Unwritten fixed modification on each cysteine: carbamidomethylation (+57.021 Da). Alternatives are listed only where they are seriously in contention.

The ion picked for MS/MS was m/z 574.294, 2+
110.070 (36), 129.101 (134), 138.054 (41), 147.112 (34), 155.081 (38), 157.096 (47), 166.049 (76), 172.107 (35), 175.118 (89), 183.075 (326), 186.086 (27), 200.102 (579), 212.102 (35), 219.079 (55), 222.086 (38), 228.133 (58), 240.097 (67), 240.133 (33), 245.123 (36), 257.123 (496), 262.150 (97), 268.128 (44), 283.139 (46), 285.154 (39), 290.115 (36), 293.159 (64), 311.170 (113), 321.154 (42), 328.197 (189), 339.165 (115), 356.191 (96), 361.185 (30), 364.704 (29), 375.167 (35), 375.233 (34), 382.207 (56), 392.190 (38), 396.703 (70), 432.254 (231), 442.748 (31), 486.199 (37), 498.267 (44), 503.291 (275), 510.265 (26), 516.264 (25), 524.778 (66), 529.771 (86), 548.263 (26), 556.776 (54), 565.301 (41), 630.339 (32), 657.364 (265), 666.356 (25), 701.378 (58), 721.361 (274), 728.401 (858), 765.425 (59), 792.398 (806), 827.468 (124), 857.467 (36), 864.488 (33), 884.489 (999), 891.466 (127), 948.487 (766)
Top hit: AQGVAM[Oxidation]AAGLSR
Estimated probability: 0.99
Alternative assignments: none
Elemental formula: C46H82N16O16S
Share of listed intensity explained: 85%
Backbone bonds with an ion: 9 of 11
Protein match: Crossover junction endodeoxyribonuclease RuvC (ruvC, A5FK62)
Residues: 88-99
Neutral mass: 1146.573 Da
Fragment ions: y1+ = 175.118, y2+ = 262.150, y3+ = 375.233, y4+ = 432.254, y5+ = 503.291, y7+ = 721.361, y7++ = 361.185, y8+ = 792.398, y8++ = 396.703, y9+ = 891.466, y10+ = 948.487, b2+ = 200.102, b3+ = 257.123, b4+ = 356.191, y2-NH3+ = 245.123, y7-CH4SO+ = 657.364, y8-CH4SO+ = 728.401, y8-CH4SO++ = 364.704, y9-CH4SO+ = 827.468, y10-CH4SO+ = 884.489, y11-H2O++ = 529.771, b2-NH3+ = 183.075, b3-NH3+ = 240.097, b4-NH3+ = 339.165, b6-CH4SO+ = 510.265, a2+ = 172.107, a4+ = 328.197, internal GV-CO = 129.101, internal GV = 157.096, internal QG = 186.086, internal AM[Oxidation] = 219.079, internal GVA = 228.133, internal QGV = 285.154, internal AM[Oxidation]A = 290.115, internal GVAM[Oxidation] = 375.167

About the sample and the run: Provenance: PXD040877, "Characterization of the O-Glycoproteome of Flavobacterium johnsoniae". The biological source of the sample is Flavobacterium johnsoniae UW101. Sample conditions: strain: UW101; material: soluble fraction; extract: SDS-PAGE gel bands, trypsin digest. Proteins were digested with trypsin. The mass spectrometer used for acquisition was Orbitrap Fusion Lumos.